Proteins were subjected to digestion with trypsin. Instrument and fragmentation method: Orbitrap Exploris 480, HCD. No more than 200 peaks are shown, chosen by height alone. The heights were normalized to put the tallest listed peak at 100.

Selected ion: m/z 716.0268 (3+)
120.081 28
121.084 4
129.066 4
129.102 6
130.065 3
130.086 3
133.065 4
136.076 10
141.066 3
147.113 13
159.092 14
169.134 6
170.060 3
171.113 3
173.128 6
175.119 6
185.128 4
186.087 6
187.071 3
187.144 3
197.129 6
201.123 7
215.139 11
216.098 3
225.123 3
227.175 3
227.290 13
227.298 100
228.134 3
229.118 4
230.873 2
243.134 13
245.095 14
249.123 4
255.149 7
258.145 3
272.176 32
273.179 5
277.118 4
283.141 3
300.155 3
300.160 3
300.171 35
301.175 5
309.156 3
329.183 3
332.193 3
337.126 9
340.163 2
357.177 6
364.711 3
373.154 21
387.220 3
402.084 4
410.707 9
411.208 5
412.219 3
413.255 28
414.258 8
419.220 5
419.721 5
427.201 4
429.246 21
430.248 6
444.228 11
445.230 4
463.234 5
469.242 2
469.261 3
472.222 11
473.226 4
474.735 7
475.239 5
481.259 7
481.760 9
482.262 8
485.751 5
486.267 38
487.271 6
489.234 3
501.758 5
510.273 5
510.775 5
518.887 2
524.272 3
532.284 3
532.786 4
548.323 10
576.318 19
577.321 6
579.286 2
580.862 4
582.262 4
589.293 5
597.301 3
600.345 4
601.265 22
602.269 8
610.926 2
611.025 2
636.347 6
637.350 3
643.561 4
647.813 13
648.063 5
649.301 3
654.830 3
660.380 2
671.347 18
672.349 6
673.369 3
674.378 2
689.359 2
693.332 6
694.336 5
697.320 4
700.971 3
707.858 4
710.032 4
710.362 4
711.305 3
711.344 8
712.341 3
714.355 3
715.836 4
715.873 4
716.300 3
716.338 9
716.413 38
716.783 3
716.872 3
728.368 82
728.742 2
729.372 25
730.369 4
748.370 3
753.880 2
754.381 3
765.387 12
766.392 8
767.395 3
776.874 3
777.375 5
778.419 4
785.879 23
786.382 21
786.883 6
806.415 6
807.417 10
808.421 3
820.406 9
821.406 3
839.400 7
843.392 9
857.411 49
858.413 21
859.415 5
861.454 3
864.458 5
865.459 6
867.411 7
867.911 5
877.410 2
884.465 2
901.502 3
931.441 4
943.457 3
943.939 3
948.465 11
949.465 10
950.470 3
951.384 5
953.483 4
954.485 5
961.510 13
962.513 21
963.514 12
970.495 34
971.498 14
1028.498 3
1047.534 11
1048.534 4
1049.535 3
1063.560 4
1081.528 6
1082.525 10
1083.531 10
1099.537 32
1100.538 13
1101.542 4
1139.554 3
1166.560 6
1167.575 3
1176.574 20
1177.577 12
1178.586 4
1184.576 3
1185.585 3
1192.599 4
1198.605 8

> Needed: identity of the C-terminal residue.
Lysine, written K.

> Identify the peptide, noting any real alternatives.
WLLYPM(ox)QVELEGGQGPGQK 99%

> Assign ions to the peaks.
129.10  y1-H2O
130.09  y1-NH3
136.08  immonium Y
147.11  y1
159.09  immonium W
186.09  GQ internal
187.07  EG internal
201.12  VE-CO internal
215.14  EL-CO internal
225.12  EL-H2O internal
227.18  LL internal
228.13  QV internal
229.12  VE internal
243.13  EL internal
245.10  PM(ox) internal
258.15  y2-NH3
272.18  a2
273.18  a2 iso1
283.14  QGP internal
300.16  LEG internal
300.17  b2
301.18  b2 iso1
332.19  y3
340.16  GQGP internal
357.18  QVE internal
373.15  PM(ox)Q internal
412.22  y4-NH3
413.26  b3
414.26  b3 iso1
429.25  y4
430.25  y4 iso1
469.24  y5-NH3
472.22  PM(ox)QV internal
473.23  PM(ox)QV internal iso1
485.75  y10++
486.27  y5
487.27  y5 iso1
548.32  a4
576.32  b4
577.32  b4 iso1
597.30  y6-NH3
601.27  PM(ox)QVE internal
602.27  PM(ox)QVE internal iso1
654.83  y13-H2O++
671.35  y7
672.35  y7 iso1
673.37  b5
674.38  b5 iso1
711.34  y8-NH3
712.34  y8-NH3 iso1
728.37  y8
729.37  y8 iso1
730.37  y8 iso2
753.88  y15-CH4SO++
754.38  y15-CH4SO++ iso1
776.87  y15-H2O++
777.38  y15-H2O++ iso1
785.88  y15++
786.38  y15++ iso1
786.88  y15++ iso2
820.41  b6
821.41  b6 iso1
839.40  y9-H2O
857.41  y9
858.41  y9 iso1
859.42  y9 iso2
867.41  y16++
867.91  y16++ iso1
884.47  b7-CH4SO
931.44  b7-NH3
948.47  b7
949.47  b7 iso1
950.47  b7 iso2
970.50  y10
971.50  y10 iso1
1047.53  b8
1048.53  b8 iso1
1049.54  b8 iso2
1081.53  y11-H2O
1099.54  y11
1100.54  y11 iso1
1101.54  y11 iso2
1176.57  b9
1177.58  b9 iso1
1178.59  b9 iso2
1198.61  y12

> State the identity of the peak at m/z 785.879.
What appears at m/z 785.879 is y15++, namely the last 15 residues (PMQVELEGGQGPGQK), charge 2+.

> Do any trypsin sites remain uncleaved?
No missed sites.

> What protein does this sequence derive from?
Integrin alpha-7 (ITGA7, Q13683), residues 918 to 936.